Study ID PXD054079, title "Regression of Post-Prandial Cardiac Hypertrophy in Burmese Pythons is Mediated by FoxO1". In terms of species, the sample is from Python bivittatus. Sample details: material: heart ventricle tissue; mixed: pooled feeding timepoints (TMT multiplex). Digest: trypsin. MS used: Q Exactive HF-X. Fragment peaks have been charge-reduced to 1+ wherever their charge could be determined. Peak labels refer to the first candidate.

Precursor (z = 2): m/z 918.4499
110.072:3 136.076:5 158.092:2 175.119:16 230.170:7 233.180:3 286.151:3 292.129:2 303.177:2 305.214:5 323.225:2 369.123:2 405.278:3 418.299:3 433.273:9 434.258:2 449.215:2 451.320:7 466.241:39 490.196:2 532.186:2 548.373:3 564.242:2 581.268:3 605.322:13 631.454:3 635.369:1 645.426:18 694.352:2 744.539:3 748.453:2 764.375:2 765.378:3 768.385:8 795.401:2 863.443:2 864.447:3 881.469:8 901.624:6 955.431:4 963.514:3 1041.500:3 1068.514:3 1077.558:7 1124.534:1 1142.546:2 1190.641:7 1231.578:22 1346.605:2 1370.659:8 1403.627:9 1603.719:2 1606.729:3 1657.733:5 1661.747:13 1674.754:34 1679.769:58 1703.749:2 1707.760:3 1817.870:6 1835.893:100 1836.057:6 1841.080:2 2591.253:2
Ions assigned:
y1 175.119
y2 303.177
y3 466.241
y4 581.268
y5 694.352
y6 795.401
y7 955.431
y8 1068.514
y9 1231.578
y10 1346.605
y11 1403.627
b1 433.273
b3 605.322
b4 768.385
b5 881.469
b6 1041.500
b7 1142.546
b9 1370.659
y1-NH3 158.092
y2-NH3 286.151
y3-NH3 449.215
y4-NH3 564.242
b5-NH3 864.447
b7-H2O 1124.534
a1 405.278
p 1835.893
C(cam)TLD internal 490.196
imm Y 136.076
tag ion 305.214
Suggested sequence: (tmtpro)-QGDYIC(cam)TLDYQR
Probability correct: 99%
Theoretical neutral mass: 1834.8844 Da | Mass error: +0.4 ppm | Explained intensity: 56% | Protein: Actin-binding LIM protein 2 (ABLIM2, A0A9F2R7L3) | Residues: 70-81 | Protein's organism: Python bivittatus | Neutral mass: 1834.885 Da | Stretches of unproven order: none